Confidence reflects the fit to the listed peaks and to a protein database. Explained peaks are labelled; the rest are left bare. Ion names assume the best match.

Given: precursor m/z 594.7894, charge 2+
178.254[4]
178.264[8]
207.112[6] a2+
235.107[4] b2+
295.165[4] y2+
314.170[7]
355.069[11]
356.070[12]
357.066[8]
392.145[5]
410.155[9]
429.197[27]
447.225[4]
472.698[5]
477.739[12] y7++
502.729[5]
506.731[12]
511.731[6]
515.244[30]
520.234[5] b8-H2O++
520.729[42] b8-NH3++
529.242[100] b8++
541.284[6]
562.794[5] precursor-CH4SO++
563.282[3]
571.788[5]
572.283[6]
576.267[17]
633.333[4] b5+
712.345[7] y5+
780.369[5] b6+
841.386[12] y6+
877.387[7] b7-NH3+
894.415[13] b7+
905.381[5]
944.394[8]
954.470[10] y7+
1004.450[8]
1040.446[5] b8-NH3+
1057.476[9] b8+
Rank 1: AYIERM(+15.99)NYI, near certain
Modifications: oxidation on M6
Mass error: -0.2 ppm
Precursor neutral mass: 1187.564 Da

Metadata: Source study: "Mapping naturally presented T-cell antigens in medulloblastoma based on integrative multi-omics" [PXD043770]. The sample was prepared from Homo sapiens. Conditions of this sample: material: brain tumor tissue; clinical group: medulloblastoma; extract: HLA class I immunoprecipitation (W6/32). No digest: the peptides were measured without adding a protease. Instrument used: Orbitrap Fusion Lumos. Fragmentation used: CID.